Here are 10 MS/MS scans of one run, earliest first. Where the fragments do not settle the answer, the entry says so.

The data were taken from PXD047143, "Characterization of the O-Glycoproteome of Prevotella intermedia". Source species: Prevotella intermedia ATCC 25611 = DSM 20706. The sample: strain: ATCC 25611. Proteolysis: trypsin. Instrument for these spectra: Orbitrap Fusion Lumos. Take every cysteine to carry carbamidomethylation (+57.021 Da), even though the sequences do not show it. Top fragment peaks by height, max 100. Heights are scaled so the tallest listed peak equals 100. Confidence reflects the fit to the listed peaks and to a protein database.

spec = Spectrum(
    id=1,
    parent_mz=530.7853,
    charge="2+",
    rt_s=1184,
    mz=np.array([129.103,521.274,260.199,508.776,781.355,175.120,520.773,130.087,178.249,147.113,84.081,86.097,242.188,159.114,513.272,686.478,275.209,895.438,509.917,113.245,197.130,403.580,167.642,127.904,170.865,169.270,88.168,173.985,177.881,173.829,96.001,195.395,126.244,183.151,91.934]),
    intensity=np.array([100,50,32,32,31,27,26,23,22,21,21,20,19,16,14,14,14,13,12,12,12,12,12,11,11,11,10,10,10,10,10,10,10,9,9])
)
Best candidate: none found

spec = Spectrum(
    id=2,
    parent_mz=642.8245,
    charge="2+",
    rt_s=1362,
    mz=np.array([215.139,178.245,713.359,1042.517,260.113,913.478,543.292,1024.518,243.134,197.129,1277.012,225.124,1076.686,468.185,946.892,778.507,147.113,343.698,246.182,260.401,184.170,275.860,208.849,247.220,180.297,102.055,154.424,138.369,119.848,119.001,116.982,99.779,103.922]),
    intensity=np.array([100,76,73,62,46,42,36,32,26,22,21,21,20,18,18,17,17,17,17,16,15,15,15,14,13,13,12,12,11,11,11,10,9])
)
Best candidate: EIESITNHDVK
Confidence in the match: fairly high, 90%
Next best: none
Modifications: none
Backbone bonds with an ion: 5 of 10
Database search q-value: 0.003
Order not shown by the fragments: E1-I2, S4-I5, T6-D9
What each peak is: 147.113 y1, 246.182 y2, 713.359 y6, 913.478 y8, 1042.517 y9, 243.134 b2, 225.124 b2-H2O, 102.055 a1, 215.139 a2, 468.185 internal TNHD

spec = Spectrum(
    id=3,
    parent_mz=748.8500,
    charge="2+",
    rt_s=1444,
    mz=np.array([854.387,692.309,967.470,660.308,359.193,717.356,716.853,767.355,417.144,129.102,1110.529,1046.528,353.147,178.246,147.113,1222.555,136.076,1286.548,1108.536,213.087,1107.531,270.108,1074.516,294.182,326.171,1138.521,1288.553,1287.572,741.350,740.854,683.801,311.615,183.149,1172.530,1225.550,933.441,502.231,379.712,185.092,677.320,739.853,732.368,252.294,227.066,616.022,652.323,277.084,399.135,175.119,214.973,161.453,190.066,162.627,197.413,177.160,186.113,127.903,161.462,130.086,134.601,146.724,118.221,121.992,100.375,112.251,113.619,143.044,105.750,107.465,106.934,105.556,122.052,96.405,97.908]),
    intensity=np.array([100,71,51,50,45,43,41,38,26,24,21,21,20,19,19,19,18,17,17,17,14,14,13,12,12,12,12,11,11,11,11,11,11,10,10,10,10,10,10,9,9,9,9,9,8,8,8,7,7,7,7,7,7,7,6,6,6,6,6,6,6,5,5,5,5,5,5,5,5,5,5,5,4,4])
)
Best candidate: unknown

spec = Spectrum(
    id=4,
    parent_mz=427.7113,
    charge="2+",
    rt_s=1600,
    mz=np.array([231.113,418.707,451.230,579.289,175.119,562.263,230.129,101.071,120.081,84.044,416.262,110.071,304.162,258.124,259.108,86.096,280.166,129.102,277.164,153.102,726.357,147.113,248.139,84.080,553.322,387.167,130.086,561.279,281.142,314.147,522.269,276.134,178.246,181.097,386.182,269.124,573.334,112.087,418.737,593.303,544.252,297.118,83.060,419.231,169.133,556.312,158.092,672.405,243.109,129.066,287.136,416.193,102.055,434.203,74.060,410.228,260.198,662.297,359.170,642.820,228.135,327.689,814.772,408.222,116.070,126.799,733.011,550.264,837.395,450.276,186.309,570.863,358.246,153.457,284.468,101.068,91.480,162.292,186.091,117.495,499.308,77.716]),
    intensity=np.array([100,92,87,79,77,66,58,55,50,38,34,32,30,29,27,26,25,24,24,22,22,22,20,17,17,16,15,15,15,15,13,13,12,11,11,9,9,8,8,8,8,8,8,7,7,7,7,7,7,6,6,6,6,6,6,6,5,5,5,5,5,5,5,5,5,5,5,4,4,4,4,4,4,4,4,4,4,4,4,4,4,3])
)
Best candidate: none found

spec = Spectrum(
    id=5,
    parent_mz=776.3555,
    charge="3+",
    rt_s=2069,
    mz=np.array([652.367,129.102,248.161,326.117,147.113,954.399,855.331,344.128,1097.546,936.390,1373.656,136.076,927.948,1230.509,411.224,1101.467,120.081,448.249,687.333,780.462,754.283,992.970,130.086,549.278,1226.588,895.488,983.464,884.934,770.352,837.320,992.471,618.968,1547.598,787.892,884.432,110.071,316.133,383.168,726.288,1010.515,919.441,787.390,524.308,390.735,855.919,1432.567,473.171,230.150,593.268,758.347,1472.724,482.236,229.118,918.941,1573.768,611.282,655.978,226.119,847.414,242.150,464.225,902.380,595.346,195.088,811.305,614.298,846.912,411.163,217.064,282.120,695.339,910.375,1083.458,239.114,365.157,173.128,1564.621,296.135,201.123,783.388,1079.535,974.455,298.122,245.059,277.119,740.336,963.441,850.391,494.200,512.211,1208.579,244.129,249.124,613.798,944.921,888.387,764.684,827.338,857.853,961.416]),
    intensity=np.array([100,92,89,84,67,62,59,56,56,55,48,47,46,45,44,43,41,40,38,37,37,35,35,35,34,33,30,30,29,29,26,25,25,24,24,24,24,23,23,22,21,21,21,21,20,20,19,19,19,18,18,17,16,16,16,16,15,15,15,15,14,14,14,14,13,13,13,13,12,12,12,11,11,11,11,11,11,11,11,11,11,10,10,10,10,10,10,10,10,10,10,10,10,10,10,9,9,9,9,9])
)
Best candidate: no confident match

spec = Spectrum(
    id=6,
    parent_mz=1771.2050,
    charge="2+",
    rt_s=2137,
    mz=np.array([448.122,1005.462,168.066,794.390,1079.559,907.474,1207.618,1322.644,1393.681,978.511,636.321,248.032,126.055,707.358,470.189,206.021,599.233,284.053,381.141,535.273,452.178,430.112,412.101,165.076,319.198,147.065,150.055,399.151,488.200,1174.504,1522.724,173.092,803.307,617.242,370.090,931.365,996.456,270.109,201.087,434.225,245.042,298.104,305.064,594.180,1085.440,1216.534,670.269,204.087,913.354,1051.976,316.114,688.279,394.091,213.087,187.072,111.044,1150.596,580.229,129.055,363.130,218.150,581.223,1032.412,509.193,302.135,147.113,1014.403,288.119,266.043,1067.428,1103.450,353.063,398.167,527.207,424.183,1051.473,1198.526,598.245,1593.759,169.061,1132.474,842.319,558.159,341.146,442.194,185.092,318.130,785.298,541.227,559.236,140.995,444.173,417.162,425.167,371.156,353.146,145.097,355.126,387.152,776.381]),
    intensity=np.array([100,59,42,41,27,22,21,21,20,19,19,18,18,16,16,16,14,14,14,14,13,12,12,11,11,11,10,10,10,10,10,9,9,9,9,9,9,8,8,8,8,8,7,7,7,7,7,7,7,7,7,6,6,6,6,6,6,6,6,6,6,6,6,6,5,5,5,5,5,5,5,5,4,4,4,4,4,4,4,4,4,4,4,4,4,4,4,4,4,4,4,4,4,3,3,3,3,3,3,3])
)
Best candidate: unknown

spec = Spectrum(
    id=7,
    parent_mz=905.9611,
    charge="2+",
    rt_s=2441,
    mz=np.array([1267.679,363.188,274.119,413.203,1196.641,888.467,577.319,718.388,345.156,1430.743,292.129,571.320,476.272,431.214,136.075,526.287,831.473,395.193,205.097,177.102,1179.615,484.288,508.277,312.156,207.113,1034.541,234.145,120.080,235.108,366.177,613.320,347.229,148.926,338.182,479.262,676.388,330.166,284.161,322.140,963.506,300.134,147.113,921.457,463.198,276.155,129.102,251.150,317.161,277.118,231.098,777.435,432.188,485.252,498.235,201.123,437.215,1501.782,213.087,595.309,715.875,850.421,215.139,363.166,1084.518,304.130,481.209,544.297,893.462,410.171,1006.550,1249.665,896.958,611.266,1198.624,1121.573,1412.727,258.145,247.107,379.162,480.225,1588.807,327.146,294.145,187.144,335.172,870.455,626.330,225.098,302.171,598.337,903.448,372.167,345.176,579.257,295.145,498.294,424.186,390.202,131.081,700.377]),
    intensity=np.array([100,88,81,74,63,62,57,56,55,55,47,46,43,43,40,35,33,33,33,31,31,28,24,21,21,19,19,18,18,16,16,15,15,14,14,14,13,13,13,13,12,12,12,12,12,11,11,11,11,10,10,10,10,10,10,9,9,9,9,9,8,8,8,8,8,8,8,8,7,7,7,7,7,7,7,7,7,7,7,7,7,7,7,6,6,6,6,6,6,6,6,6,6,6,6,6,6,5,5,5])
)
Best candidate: unknown

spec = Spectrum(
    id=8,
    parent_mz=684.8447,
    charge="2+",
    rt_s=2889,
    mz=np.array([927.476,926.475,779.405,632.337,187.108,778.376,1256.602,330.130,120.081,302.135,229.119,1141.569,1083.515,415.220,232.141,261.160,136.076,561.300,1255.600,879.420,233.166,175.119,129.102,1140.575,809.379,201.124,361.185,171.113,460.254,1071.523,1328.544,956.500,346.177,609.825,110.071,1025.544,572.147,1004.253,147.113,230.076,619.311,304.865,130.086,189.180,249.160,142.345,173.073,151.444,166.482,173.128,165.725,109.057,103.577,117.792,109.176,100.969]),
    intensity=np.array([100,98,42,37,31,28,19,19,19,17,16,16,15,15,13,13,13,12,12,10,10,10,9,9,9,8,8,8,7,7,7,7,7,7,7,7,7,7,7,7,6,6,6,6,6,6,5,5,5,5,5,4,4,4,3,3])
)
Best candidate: no reliable match

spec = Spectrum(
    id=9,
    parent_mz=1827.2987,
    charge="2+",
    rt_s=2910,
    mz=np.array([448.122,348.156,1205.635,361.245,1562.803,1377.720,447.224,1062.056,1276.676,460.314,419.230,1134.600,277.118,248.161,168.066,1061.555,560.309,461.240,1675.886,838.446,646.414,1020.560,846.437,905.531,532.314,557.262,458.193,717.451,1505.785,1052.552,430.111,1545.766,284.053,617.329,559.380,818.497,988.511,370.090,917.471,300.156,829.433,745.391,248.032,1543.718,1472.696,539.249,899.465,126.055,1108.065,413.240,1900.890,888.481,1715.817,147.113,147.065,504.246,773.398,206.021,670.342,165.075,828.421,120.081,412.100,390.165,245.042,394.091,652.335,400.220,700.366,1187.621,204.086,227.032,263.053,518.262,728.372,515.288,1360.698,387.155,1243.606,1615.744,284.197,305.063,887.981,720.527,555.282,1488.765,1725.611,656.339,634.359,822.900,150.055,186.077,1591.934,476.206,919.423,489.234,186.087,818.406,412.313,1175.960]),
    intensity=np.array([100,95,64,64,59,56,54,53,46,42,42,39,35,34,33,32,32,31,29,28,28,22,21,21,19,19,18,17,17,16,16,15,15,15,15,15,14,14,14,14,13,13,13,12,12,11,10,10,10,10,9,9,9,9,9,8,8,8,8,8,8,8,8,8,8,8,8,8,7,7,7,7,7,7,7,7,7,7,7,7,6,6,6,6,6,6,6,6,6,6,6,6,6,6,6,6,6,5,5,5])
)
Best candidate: no peptide assigned

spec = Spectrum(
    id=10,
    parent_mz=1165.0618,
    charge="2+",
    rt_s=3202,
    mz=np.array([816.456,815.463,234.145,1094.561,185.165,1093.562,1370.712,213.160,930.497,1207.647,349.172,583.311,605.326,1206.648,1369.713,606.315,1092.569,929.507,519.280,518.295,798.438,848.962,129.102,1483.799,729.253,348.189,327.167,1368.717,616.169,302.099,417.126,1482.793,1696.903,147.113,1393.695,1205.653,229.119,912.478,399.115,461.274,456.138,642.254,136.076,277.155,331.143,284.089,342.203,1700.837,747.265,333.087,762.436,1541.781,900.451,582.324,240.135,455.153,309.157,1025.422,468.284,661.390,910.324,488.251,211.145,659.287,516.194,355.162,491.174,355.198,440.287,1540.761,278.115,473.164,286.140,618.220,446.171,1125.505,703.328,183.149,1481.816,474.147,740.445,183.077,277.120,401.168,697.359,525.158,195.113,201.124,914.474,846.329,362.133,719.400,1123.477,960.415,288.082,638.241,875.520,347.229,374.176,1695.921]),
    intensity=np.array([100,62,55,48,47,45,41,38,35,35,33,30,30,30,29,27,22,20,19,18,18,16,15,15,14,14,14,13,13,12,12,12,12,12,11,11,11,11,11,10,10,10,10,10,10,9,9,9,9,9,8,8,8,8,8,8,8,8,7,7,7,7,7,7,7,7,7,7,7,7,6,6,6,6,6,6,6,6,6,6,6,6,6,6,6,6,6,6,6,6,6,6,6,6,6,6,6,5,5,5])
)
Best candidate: no confident match